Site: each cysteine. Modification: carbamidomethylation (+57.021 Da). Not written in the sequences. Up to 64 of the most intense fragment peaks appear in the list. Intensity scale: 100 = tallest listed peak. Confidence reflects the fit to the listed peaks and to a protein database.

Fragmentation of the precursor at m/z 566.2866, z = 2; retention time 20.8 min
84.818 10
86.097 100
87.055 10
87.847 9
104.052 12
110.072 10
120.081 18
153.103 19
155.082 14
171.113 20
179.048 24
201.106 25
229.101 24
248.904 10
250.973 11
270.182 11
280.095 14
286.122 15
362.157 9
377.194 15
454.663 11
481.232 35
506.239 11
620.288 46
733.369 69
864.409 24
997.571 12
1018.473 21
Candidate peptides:
1. IGPMLNEMAR, probability 99%
Monoisotopic mass: 1130.5576 Da
Share of listed intensity explained: 75%
Cleavages seen: 7 of 9
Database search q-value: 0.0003
Neutral mass: 1130.559 Da
Peak assignments: 86.10 is immonium L/I | 87.06 is immonium N | 104.05 is immonium M | 153.10 is b2-H2O | 155.08 is int GP | 171.11 is b2 | 201.11 is int PM-CO | 229.10 is int PM | 286.12 is int GPM | 377.19 is y3 | 481.23 is y8(2+) | 506.24 is y4 | 620.29 is y5 | 733.37 is y6 | 864.41 is y7 | 1018.47 is y9

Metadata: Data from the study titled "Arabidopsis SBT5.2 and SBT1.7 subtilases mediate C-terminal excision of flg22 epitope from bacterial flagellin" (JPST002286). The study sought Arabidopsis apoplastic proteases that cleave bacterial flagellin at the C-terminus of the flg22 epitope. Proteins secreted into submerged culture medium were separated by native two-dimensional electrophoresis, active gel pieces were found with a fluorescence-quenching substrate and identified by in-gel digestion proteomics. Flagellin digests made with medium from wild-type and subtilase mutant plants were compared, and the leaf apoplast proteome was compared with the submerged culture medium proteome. Sample details: organism: Arabidopsis thaliana; strain: Columbia; material: native 2D gel piece of submerged culture medium; genotype: wild type; medium: B5 liquid medium with 1% sucrose; extract: in-gel Lys-C/trypsin digest. Enzyme: trypsin. Acquired on Q Exactive with HCD.